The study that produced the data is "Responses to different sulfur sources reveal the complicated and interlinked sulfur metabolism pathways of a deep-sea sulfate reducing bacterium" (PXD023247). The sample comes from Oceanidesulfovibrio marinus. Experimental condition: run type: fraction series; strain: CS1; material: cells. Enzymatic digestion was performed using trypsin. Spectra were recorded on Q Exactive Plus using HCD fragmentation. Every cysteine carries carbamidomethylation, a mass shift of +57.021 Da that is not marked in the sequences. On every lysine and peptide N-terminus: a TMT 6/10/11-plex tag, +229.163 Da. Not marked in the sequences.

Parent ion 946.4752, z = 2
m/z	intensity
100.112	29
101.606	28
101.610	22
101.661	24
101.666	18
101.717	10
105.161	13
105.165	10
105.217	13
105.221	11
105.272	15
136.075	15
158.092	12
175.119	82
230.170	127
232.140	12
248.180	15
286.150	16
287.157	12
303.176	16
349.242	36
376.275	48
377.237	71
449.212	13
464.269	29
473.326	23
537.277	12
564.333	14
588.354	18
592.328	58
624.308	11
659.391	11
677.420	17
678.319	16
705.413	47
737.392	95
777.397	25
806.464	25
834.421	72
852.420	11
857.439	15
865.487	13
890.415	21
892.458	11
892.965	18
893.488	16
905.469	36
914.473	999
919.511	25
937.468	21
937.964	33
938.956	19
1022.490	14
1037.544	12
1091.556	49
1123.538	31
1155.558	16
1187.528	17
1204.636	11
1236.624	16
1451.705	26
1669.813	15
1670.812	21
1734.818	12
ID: FSQITSM(ox)DLSAYAGR [99%]
Modifications: oxidation on M7 | Elemental formula: C79[13C]4H131N20[15N]O27S | Mass error: +0.5 ppm | Share of listed intensity explained: 75% | Bond coverage: 13 of 14 | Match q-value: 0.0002 | Taxon: Oceanidesulfovibrio marinus
Ions assigned:
136.075: imm. Y
158.092: y1-NH3
175.119: y1
230.170: tag ion
232.140: y2
286.150: y3-NH3
303.176: y3
349.242: a1
377.237: b1
449.212: y4-NH3
464.269: b2
537.277: y5
564.333: a3
592.328: b3
624.308: y6
677.420: a4
705.413: b4
737.392: y7
806.464: b5
852.420: y8
893.488: b6
914.473: precursor-CH4SO²⁺
937.468: precursor-H2O²⁺
937.964: precursor-NH3²⁺
1022.490: y10-CH4SO
1091.556: b8-CH4SO
1123.538: y11-CH4SO
1155.558: b8
1187.528: y11
1204.636: b9-CH4SO
1236.624: y12-CH4SO
1451.705: y14-CH4SO